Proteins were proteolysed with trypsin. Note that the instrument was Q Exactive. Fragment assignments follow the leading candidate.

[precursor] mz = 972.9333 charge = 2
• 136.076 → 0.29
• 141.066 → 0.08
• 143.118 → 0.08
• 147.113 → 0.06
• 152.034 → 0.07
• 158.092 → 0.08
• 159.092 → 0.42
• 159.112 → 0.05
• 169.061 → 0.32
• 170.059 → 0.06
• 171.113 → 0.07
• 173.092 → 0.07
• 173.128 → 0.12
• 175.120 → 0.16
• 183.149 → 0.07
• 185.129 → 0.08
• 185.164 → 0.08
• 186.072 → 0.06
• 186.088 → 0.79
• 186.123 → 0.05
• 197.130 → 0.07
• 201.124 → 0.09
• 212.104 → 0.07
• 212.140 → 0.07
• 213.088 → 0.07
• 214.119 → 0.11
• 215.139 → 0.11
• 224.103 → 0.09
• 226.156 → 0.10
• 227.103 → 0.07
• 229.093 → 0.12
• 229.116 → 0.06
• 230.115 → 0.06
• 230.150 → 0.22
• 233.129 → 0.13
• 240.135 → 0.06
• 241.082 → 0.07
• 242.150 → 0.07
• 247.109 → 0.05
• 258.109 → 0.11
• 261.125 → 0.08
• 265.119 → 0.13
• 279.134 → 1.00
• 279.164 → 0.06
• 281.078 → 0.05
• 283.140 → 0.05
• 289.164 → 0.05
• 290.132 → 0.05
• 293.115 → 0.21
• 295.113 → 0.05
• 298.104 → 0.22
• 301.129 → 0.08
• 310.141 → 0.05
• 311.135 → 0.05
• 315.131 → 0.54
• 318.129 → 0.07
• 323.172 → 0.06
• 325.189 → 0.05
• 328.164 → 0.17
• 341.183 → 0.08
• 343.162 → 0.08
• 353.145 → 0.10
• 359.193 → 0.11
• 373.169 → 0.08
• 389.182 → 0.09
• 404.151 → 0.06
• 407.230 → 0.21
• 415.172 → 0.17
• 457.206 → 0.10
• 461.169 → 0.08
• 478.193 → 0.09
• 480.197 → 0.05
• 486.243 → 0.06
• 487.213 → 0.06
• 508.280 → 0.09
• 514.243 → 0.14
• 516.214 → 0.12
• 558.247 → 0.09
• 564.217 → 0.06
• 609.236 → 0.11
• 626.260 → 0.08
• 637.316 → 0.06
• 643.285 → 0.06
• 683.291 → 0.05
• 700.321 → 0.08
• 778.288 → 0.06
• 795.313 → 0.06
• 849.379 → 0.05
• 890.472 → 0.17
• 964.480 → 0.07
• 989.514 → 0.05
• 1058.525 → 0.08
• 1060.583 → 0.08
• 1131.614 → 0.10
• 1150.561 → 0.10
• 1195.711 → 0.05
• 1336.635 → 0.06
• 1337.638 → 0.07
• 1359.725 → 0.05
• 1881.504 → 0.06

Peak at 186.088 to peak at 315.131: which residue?
Spacing 129.043 -> glutamate (E), residue mass 129.043.

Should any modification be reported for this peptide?
No, nothing to report.

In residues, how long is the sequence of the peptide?
A total of 15 residues.

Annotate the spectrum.
y2 +PY: 279.13
y3 +K: 407.23
y4 +T: 508.28
y5 +E: 637.32
y8 +NNV: 964.48
y9 +W: 1150.56
y10 +W: 1336.64
b2 +GQ: 186.09
b3 +E: 315.13
b4 +Y: 478.19
b5 +M: 609.24
b6 +W: 795.31
y2-H2O: 261.13
b2-NH3: 169.06
b3-NH3: 298.10
b4-NH3: 461.17
b6-NH3: 778.29
a2: 158.09
int. NV-CO: 186.12
int. TK-H2O: 212.14
int. NV: 214.12
int. KP: 226.16
int. NN: 229.09
int. QE-CO: 230.12
int. TK: 230.15
int. QE: 258.11
int. EY-CO: 265.12
int. MW-CO: 290.13
int. EY: 293.12
int. YM: 295.11
int. WN: 301.13
int. MW: 318.13
int. NNV: 328.16
int. ETK-H2O: 341.18
int. NVE: 343.16
int. ETK: 359.19
int. WW: 373.17
int. WNN: 415.17
int. NNVE: 457.21
int. WWN: 487.21
int. WNNV: 514.24
imm(Y): 136.08
imm(W): 159.09
y10 M+1: 1337.64

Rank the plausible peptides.
GQEYMWWNNVETKPY
P(correct): 0.99
Runners-up: none

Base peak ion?
The ion at m/z 279.134 is y2, corresponding to the last 2 residues (PY), charge 1+.

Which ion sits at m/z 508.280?
The signal at m/z 508.280 is annotated y4: the last 4 residues (TKPY), charge 1+.

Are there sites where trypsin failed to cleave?
Count: 0.